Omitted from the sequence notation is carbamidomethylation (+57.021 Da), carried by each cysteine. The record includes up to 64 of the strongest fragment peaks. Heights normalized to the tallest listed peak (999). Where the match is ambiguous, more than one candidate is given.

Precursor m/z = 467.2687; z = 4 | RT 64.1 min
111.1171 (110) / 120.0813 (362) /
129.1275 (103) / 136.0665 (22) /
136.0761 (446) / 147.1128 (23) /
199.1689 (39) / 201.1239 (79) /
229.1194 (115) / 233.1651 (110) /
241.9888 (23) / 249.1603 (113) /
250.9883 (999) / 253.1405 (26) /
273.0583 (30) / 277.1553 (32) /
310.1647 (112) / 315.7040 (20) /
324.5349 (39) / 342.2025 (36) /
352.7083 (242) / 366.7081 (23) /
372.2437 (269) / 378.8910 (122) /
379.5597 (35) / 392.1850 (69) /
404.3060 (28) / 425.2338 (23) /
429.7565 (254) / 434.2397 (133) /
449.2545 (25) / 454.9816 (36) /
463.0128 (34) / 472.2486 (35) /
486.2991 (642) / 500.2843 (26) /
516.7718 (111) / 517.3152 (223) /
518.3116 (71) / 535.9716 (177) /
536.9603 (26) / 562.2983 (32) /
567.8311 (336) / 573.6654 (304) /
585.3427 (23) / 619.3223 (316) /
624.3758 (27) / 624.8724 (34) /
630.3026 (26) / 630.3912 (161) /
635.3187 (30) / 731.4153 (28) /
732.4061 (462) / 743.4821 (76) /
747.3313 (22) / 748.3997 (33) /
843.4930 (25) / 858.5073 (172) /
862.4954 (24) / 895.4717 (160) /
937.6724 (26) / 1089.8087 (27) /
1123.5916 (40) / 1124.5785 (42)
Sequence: FLRSDLYLDLINQKK
Certainty: secure, 99%
Not ruled out: none
Calculated mass: 1865.0411 Da
Cleavages seen: 10 of 14
Protein's organism: Homo sapiens
Order not fixed by the main ion series: R3-D5, N12-K14
Assignments: {"120.0813": "Imm-F", "136.0761": "Imm-Y", "147.1128": "y1", "201.1239": "internal DL-CO", "229.1194": "internal DL", "233.1651": "a2", "249.1603": "internal LY-CO", "277.1553": "internal LY", "310.1647": "b5^2+", "315.7040": "y5^2+", "324.5349": "y8^3+", "342.2025": "internal LDL", "366.7081": "b6^2+", "372.2437": "y6^2+", "378.8910": "y9^3+", "392.1850": "internal DLY", "429.7565": "y7^2+", "463.0128": "precursor-NH3^4+", "486.2991": "y8^2+", "500.2843": "y4-NH3", "517.3152": "y4", "535.9716": "y13^3+", "562.2983": "b9^2+", "567.8311": "y9^2+", "573.6654": "y14^3+", "619.3223": "b5", "624.3758": "y10^2+", "624.8724": "y10^2+ 13C", "630.3912": "y5", "732.4061": "b6", "743.4821": "y6", "858.5073": "y7", "895.4717": "b7", "1123.5916": "b9"}

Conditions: The sample is from Homo sapiens. The digestion used trypsin. MS2 fragmentation method: HCD.